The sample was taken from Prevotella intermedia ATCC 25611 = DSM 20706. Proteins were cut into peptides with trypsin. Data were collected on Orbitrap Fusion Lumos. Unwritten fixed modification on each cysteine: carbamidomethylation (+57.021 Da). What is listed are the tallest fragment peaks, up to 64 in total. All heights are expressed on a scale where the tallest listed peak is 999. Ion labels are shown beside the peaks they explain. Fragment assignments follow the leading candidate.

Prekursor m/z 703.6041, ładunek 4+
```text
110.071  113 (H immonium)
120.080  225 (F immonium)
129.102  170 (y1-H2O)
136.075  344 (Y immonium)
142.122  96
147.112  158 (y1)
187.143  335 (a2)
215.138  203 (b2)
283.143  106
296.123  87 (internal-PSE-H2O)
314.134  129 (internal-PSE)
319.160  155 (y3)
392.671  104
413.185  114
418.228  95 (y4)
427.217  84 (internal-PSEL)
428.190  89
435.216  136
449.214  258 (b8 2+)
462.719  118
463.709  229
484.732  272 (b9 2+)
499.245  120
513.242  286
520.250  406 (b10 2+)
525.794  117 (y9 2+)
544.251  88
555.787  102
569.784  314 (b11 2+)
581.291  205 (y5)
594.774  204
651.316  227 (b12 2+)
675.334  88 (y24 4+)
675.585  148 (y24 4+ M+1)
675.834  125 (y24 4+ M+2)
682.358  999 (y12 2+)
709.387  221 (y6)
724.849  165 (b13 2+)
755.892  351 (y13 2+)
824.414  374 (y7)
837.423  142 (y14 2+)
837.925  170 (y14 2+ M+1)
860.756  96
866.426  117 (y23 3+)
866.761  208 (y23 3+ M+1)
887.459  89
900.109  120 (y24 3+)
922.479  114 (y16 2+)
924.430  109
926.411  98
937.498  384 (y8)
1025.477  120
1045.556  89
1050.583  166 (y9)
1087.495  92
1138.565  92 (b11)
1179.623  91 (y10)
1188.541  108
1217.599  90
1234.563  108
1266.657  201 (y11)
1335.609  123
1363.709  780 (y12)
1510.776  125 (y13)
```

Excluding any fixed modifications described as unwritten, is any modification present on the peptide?
No, none.

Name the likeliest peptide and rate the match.
ITGSHTYHAAVYFPSELLDKYVGDK
Confidence: 0.99
Alternatives: -